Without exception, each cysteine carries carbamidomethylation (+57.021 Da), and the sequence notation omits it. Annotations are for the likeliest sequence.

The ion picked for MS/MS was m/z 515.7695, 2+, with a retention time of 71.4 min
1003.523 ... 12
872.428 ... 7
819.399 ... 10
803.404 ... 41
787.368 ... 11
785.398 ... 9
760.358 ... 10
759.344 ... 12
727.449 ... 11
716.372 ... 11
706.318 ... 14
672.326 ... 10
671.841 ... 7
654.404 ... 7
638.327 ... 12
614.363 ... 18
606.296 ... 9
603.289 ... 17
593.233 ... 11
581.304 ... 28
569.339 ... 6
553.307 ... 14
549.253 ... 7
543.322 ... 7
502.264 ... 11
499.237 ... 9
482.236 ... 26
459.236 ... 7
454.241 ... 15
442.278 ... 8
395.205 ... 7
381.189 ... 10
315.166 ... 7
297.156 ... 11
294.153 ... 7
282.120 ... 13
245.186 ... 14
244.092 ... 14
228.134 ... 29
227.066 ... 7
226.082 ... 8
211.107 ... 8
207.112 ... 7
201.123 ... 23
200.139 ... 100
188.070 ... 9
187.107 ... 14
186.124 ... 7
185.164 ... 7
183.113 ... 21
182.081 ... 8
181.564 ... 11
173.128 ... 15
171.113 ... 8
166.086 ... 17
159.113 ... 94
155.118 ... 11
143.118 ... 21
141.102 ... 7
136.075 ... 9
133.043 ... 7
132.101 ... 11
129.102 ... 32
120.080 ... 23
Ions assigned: {"166.086": "y1 +F", "459.236": "y4 +HVG", "603.289": "y6 +SG", "716.372": "y7 +L", "803.404": "y8 +S", "228.134": "b2 +NL", "315.166": "b3 +S", "785.398": "y8-H2O", "211.107": "b2-NH3", "297.156": "b3-H2O", "200.139": "a2", "282.120": "internal SGH", "381.189": "internal SGHV", "395.205": "internal LSGH", "120.080": "imm F"}
Candidates, best first: {"NLSLSGHVGF": "very strong"}
Modified residues: none
Calculated mass: 1029.5243 Da
Error: +0.1 ppm
Share of listed intensity explained: 32%
From protein: Septin-11 (SEPTIN11, Q9NVA2)
Protein positions: 15-24
Taxon: Homo sapiens
Specificity: one end was not made by the enzyme
Order not shown by the fragments: N1-L2, S5-G6, H7-G9

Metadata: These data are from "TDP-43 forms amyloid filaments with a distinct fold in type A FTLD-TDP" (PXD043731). The origin of the sample is Homo sapiens. The digest was prepared with chymotrypsin. Mass spectrometer Orbitrap Eclipse, fragmentation HCD.